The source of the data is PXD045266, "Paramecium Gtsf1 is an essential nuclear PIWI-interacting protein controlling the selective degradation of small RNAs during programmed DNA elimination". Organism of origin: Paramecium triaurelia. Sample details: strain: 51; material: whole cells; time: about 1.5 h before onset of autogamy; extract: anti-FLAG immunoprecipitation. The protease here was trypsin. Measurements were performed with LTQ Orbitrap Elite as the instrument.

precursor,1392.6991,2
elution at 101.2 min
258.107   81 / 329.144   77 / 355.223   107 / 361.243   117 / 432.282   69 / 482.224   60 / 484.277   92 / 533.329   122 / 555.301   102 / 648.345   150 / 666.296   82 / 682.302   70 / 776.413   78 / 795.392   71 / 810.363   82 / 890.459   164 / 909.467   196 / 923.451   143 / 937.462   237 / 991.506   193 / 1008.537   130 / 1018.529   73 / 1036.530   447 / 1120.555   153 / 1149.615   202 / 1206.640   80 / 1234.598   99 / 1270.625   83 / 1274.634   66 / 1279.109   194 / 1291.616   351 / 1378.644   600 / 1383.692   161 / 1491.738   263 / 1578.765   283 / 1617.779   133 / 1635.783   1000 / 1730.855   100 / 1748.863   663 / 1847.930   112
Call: LIQEADN(-nh3)GLVLGSLSGNETNQDTATLK
Match confidence: likely
Observed mass: 2783.384 Da
Peaks accounted for:
m/z 361.243: y3
m/z 432.282: y4
m/z 533.329: y5
m/z 776.413: y7
m/z 890.459: y8
m/z 991.506: y9
m/z 1120.555: y10
m/z 1234.598: y11
m/z 1291.616: y12
m/z 1378.644: y13
m/z 1491.738: y14
m/z 1578.765: y15
m/z 1635.783: y16
m/z 1748.863: y17
m/z 1847.930: y18
m/z 484.277: b4
m/z 937.462: b9
m/z 1036.530: b10
m/z 1149.615: b11
m/z 1206.640: b12
m/z 1617.779: y16-H2O
m/z 1730.855: y17-H2O
m/z 1270.625: y25-H2O++
m/z 1018.529: b10-H2O
m/z 909.467: a9
m/z 1008.537: a10
m/z 1383.692: p-H2O++
m/z 258.107: QE internal
m/z 329.144: QEA internal